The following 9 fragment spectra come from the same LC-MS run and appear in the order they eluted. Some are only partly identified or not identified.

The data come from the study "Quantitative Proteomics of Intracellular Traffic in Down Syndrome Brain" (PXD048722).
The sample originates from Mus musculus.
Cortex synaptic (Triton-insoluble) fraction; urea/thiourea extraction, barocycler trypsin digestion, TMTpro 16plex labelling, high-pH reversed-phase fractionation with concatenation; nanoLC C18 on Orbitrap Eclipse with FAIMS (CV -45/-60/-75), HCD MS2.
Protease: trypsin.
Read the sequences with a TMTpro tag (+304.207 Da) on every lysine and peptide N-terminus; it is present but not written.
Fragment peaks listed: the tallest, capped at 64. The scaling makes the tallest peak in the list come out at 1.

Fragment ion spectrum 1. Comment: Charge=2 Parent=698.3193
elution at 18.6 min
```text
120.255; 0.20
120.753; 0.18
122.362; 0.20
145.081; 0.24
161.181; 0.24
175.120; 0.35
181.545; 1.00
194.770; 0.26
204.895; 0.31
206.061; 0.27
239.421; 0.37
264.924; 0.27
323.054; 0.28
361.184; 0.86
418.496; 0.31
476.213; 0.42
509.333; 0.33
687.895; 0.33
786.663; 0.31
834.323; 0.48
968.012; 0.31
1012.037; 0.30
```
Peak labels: y1 +R at 175.120 | y3 +GE at 361.184 | y4 +D at 476.213 | y8 at 834.323
Possible sequences:
  AADGEGDDGER (confidence 90%)
Precursor mass error: +0.4 ppm
Order not shown by the fragments: A1-D3, G4-D7, G9-E10

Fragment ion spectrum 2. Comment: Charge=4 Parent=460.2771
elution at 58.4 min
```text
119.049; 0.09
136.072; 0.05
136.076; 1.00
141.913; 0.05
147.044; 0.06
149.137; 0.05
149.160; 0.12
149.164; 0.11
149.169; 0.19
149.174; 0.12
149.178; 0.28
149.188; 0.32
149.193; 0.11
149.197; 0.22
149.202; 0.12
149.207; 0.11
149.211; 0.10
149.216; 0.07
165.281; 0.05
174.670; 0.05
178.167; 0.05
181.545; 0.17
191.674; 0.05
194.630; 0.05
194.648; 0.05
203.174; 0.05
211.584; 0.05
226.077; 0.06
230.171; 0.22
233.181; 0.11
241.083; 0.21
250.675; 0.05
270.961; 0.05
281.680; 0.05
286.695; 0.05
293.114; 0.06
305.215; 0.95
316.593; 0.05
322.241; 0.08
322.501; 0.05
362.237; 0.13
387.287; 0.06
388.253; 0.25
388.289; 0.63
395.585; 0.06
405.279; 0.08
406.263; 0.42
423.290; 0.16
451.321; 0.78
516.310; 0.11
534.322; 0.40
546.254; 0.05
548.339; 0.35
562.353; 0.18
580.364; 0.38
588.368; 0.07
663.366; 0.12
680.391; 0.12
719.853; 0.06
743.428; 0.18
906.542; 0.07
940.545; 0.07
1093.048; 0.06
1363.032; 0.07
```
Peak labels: y1 +K at 451.321 | y2 +E at 580.364 | y3 +Y at 743.428 | y4^2 +K at 588.368 | b1 +T at 406.263 | b2 +Q at 534.322 | b3 +E at 663.366 | b4^2 +K at 548.339 | y2-H2O at 562.353 | y2-H2O^2 at 281.680 | b2-H2O at 516.310 | immonium Y at 136.076 | intact tag at 305.215
Possible sequences:
  TQEKYEK (confidence 99%)
Precursor mass error: +1.4 ppm
Order not shown by the fragments: none

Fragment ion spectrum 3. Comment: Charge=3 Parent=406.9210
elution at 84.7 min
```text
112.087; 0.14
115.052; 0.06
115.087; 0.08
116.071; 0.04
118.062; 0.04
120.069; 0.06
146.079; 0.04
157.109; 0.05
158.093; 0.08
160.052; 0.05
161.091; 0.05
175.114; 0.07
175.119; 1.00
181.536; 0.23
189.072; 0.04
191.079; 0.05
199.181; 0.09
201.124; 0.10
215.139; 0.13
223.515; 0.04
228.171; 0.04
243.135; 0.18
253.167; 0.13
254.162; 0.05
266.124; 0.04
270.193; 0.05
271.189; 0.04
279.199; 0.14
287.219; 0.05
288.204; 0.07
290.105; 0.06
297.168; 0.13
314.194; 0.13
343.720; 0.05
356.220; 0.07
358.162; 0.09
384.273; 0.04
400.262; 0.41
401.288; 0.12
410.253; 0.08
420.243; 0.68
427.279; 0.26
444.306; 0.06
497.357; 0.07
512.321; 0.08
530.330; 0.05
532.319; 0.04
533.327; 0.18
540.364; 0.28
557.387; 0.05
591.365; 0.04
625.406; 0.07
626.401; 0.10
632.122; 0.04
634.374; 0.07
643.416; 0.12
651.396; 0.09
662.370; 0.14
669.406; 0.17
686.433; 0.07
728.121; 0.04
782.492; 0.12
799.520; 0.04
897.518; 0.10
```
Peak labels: y1 +R at 175.119 | y3 +IR at 444.306 | y4 +I at 557.387 | y4^2 at 279.199 | y5 +E at 686.433 | y5^2 at 343.720 | y6 +L at 799.520 | y6^2 at 400.262 | b1 +D at 420.243 | b2 +L at 533.327 | b3 +E at 662.370 | y1-H2O at 157.109 | y1-NH3 at 158.093 | y2-NH3 at 314.194 | y3-NH3 at 427.279 | y4-NH3 at 540.364 | y5-NH3 at 669.406 | y6-NH3 at 782.492 | a3 at 634.374 | int(LE-CO) at 215.139 | int(LE) at 243.135 | int(IR) at 270.193 | int(LEI) at 356.220 | int(EIIR) at 512.321 | immonium R-NH3 at 112.087
Possible sequences:
  DLEIIRR (confidence 98%)
Precursor mass error: -0.4 ppm
Order not shown by the fragments: I5-R6

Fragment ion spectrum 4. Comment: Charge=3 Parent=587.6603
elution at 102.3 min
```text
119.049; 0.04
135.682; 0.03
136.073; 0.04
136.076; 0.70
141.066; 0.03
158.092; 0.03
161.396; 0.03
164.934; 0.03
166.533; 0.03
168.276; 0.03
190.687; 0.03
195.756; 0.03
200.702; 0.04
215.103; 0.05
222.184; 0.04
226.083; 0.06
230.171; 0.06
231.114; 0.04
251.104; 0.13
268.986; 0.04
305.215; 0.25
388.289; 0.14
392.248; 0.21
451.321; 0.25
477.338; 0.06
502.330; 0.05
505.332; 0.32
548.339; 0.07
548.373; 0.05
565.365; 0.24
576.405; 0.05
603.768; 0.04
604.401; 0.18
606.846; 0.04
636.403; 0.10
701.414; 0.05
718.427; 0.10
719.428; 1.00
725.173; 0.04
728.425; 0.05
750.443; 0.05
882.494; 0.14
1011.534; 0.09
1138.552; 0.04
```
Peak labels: y1 +K at 451.321 | y2 +N at 565.365 | y3 +A at 636.403 | y4 +N at 750.443 | b1 +S at 392.248 | b2 +L at 505.332 | b3 +V at 604.401 | b4 +D at 719.428 | b5 +Y at 882.494 | b6 +E at 1011.534 | y2-NH3 at 548.339 | b4-H2O at 701.414 | a2 at 477.338 | a3 at 576.405 | int(VD) at 215.103 | immonium Y at 136.076 | intact tag at 305.215
Possible sequences:
  SLVDYENANK (confidence 99%)
Precursor mass error: -0.6 ppm
Order not shown by the fragments: none

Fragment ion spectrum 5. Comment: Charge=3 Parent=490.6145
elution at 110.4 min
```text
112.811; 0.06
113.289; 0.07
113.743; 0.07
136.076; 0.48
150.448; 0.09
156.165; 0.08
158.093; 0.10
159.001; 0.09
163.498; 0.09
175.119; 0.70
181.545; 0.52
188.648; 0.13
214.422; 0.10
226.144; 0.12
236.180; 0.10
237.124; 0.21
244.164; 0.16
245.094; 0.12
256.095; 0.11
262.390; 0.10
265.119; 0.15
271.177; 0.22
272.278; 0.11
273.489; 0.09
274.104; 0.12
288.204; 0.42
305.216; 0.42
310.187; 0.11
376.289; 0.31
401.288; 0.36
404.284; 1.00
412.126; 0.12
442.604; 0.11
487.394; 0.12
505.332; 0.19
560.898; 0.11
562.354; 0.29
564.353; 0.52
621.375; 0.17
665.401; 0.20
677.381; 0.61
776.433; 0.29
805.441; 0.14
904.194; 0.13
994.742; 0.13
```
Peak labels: y1 +R at 175.119 | y2 +L at 288.204 | y3 +L at 401.288 | y4 +Y at 564.353 | y5 +T at 665.401 | b1 +V at 404.284 | b2 +T at 505.332 | b3 +G at 562.354 | b4 +D at 677.381 | b5 +Q at 805.441 | y1-NH3 at 158.093 | y2-NH3 at 271.177 | y6-NH3 at 776.433 | a1 at 376.289 | int(TY-CO) at 237.124 | int(TGD-H2O) at 256.095 | int(TY) at 265.119 | int(TGD) at 274.104 | immonium Y at 136.076 | intact tag at 305.216
Possible sequences:
  VTGDQTYLLR (confidence 99%)
Precursor mass error: +0.4 ppm
Order not shown by the fragments: none

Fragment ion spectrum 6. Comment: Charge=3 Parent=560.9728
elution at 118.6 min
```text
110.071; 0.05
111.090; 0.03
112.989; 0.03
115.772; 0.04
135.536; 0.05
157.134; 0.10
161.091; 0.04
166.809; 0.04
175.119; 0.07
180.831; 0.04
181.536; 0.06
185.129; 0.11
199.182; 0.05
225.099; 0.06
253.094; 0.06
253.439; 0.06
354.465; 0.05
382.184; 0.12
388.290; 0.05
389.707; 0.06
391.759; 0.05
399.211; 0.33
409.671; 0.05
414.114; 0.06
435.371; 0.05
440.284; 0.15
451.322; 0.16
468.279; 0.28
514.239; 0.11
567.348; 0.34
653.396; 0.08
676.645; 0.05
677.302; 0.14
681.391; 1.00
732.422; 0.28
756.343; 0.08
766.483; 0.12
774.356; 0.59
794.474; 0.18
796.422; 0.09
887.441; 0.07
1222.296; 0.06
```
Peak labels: y1 +R at 175.119 | y3 +HS at 399.211 | y4 +D at 514.239 | y5 +Y at 677.302 | y6 +P at 774.356 | y7 +L at 887.441 | b1 +Y at 468.279 | b2 +V at 567.348 | b3 +N at 681.391 | b4 +I at 794.474 | y3-NH3 at 382.184 | y6-H2O at 756.343 | a1 at 440.284 | a3 at 653.396 | a4 at 766.483 | int(HS) at 225.099 | int(DH) at 253.094 | immonium H at 110.071
Possible sequences:
  YVNILPYDHSR (confidence 99%)
Precursor mass error: +0.6 ppm
Order not shown by the fragments: H9-S10

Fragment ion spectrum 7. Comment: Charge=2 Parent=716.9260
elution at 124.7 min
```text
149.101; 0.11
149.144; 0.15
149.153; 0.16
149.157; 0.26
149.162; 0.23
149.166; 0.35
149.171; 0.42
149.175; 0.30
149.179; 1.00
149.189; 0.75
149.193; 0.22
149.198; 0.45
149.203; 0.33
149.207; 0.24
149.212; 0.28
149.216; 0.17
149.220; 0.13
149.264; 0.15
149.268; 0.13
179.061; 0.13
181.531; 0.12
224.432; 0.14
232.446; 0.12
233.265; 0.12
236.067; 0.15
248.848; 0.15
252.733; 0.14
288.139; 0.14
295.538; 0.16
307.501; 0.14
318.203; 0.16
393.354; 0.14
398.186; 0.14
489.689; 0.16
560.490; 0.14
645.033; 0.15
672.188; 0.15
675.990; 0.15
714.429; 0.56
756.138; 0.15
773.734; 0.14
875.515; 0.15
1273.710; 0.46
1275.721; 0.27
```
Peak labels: y7 at 714.429 | b6 at 875.515
Possible sequences:
  SIVDVGLAQAR (confidence 60%)

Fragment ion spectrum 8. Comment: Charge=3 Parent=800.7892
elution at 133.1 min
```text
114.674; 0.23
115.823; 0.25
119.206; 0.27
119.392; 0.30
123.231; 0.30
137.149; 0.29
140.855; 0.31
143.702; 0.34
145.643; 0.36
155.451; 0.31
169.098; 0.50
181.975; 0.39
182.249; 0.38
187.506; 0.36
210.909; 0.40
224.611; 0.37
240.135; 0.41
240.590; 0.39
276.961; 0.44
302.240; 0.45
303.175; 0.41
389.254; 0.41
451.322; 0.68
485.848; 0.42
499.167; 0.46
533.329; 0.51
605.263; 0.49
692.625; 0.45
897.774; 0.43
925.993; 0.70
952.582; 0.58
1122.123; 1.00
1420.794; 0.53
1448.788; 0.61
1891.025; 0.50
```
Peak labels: y1 +K at 451.322 | y6 at 952.582 | b2 +VE at 533.329 | b10 at 1448.788 | b14^2 at 925.993 | a10 at 1420.794 | int(PAA) at 240.135
Possible sequences:
  VEVNDRQGFVPAAYVK (confidence 90%)
Precursor mass error: -0.0 ppm
Order not shown by the fragments: V1-E2, V3-V10, P11-Y14

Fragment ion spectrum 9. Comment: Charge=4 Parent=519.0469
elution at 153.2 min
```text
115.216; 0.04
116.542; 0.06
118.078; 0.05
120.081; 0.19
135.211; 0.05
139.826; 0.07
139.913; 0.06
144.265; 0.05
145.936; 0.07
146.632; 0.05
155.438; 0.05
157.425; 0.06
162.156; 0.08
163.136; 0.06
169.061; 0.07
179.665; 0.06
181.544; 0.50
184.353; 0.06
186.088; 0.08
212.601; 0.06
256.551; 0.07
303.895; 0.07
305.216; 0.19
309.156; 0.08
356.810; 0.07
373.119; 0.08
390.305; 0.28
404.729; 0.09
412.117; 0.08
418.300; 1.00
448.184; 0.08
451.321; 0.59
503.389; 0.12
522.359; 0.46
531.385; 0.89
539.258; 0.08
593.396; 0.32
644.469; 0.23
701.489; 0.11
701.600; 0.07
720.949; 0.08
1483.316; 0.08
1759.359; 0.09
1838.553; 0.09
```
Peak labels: y1 +K at 451.321 | y2 +A at 522.359 | y3 +A at 593.396 | b1 +I at 418.300 | b2 +I at 531.385 | b3 +L at 644.469 | b4 +G at 701.489 | a1 at 390.305 | a2 at 503.389 | int(GQ) at 186.088 | int(GQFD) at 448.184 | immonium F at 120.081 | intact tag at 305.216
Possible sequences:
  IILGQFDQNM[+15.9949]AAK (confidence 99%)
Precursor mass error: -0.0 ppm
Order not shown by the fragments: Q5-M10